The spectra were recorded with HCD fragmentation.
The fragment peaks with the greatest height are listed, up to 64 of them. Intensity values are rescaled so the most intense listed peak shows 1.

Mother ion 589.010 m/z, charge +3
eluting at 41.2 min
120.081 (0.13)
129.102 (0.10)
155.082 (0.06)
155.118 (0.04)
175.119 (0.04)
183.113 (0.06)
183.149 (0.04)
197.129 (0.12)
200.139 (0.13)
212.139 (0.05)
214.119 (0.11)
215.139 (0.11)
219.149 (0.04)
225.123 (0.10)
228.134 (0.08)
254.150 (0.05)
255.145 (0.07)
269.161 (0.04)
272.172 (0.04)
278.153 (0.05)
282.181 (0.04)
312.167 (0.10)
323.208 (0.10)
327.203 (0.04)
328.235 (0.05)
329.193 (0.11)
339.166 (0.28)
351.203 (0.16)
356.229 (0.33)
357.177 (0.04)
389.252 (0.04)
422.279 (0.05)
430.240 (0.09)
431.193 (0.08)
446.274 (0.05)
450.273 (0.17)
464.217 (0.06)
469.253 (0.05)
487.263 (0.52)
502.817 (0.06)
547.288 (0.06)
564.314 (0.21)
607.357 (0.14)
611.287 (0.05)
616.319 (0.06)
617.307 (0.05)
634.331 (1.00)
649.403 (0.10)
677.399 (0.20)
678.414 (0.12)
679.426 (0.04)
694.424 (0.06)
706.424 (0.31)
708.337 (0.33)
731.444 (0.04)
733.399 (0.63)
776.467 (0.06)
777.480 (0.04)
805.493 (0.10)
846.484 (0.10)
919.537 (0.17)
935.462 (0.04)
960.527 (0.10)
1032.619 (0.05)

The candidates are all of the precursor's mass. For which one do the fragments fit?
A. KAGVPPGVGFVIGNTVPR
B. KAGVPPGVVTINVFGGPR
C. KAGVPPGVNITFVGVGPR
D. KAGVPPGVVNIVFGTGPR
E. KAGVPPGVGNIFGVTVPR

D, which is KAGVPPGVVNIVFGTGPR.

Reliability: very high
Fragment assignments: 120.08 -> b3-H2O²⁺, 155.08 -> int. PG, 175.12 -> y1, 183.11 -> b2-NH3, 197.13 -> int. VP, 200.14 -> b2, 214.12 -> int. VN, 228.13 -> int. NI, 254.15 -> int. GVP, 255.15 -> y2-NH3, 272.17 -> y2, 312.17 -> y3-NH3, 327.20 -> int. VNI, 328.24 -> a4, 329.19 -> y3, 351.20 -> int. GVPP, 356.23 -> b4, 430.24 -> y4, 450.27 -> int. PPGVV, 469.25 -> y5-H2O, 487.26 -> y5, 564.31 -> int. PPGVVN, 607.36 -> b7, 616.32 -> y6-H2O, 617.31 -> y6-NH3, 634.33 -> y6, 706.42 -> b8, 733.40 -> y7, 805.49 -> b9, 846.48 -> y8, 919.54 -> b10, 960.53 -> y9, 1032.62 -> b11